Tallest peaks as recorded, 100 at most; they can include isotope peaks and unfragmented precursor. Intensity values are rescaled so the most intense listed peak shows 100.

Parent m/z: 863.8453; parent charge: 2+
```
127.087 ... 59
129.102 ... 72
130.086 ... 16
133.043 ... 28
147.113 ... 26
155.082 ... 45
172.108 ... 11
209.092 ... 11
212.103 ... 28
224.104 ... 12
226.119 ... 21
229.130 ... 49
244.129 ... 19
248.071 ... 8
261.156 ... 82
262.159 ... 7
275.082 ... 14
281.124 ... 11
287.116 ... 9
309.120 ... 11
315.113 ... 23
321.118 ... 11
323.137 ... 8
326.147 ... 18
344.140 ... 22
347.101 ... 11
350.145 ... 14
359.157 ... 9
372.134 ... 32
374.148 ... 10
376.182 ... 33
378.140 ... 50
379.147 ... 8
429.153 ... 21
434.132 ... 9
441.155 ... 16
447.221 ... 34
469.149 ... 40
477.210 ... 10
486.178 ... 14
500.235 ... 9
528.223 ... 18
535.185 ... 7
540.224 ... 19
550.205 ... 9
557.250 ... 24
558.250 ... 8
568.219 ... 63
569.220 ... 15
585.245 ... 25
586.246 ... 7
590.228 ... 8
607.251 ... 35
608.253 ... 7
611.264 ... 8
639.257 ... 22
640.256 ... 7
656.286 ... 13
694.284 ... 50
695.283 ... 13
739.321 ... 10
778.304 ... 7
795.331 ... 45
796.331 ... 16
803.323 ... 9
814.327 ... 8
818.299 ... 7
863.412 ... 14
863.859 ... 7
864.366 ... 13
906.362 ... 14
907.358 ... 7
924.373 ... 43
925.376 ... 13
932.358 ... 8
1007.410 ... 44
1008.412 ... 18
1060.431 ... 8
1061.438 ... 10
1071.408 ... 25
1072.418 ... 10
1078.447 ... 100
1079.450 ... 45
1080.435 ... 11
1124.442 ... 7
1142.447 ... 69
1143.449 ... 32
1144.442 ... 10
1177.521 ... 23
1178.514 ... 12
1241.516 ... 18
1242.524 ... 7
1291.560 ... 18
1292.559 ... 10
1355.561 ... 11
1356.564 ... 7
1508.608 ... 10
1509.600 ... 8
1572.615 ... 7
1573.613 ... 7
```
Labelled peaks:
mz,ion
147.11,y1 +K
261.16,y2 +N
376.18,y3 +D
447.22,y4 +A
607.25,y5 +C[Carbamidomethyl]
694.28,y6 +S
795.33,y7 +T
924.37,y8 +E
1071.41,y9 +M[Oxidation]
1142.45,y10 +A
1241.52,y11 +V
1355.56,y12 +N
1572.62,y14 +GC[Carbamidomethyl]
155.08,b2 +GP
212.10,b3 +G
372.13,b4 +C[Carbamidomethyl]
486.18,b5 +N
585.25,b6 +V
656.29,b7 +A
803.32,b8 +M[Oxidation]
932.36,b9 +E
129.10,y1-H2O
130.09,y1-NH3
244.13,y2-NH3
359.16,y3-NH3
590.23,y5-NH3
778.30,y7-NH3
906.36,y8-H2O
1007.41,y9-CH4SO
1078.45,y10-CH4SO
1124.44,y10-H2O
1177.52,y11-CH4SO
1291.56,y12-CH4SO
1508.61,y14-CH4SO
469.15,b5-NH3
568.22,b6-NH3
639.26,b7-NH3
739.32,b8-CH4SO
127.09,a2
344.14,a4
557.25,a6
248.07,int. SC[Carbamidomethyl]
275.08,int. C[Carbamidomethyl]N
315.11,int. PGC[Carbamidomethyl]
347.10,int. C[Carbamidomethyl]AD
374.15,int. C[Carbamidomethyl]NV
429.15,int. PGC[Carbamidomethyl]N
434.13,int. SC[Carbamidomethyl]AD
528.22,int. PGC[Carbamidomethyl]NV
133.04,immonium C(cam)
262.16,y2 iso1
558.25,a6 iso1
569.22,b6-NH3 iso1
586.25,b6 iso1
608.25,y5 iso1
640.26,b7-NH3 iso1
695.28,y6 iso1
796.33,y7 iso1
907.36,y8-H2O iso1
925.38,y8 iso1
1008.41,y9-CH4SO iso1
1072.42,y9 iso1
1079.45,y10-CH4SO iso1
1143.45,y10 iso1
1178.51,y11-CH4SO iso1
1242.52,y11 iso1
1292.56,y12-CH4SO iso1
1356.56,y12 iso1
1509.60,y14-CH4SO iso1
1573.61,y14 iso1
Peptide matches:
- GPGC[Carbamidomethyl]NVAM[Oxidation]ETSC[Carbamidomethyl]ADNK (confidence 0.99)
Mods: carbamidomethylation on C4, oxidation on M8 and carbamidomethylation on C12
Molecular formula: C65H107N21O28S3
Precursor error: +0.2 ppm
Explained intensity: 80%
Bond coverage: 14 of 15
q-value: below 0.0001
Protein match: Teneurin-2 (TENM2, Q9NT68)
Protein positions: 837-852
Protein's organism: Homo sapiens
Precursor neutral mass: 1725.676 Da
Order not fixed by the main ion series: G1-P2

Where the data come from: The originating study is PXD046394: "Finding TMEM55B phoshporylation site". The specimen is from Homo sapiens. The sample: strain: U2OS; material: cells; genotype: TMEM55B wild type-GFP expression (adenovirus); treatment: sodium arsenite; dose: 300 µM; time: 2 h; extract: GFP pull-down, gel band, chymotrypsin digest. Spectra were acquired by HCD fragmentation; the instrument was Orbitrap Fusion Lumos.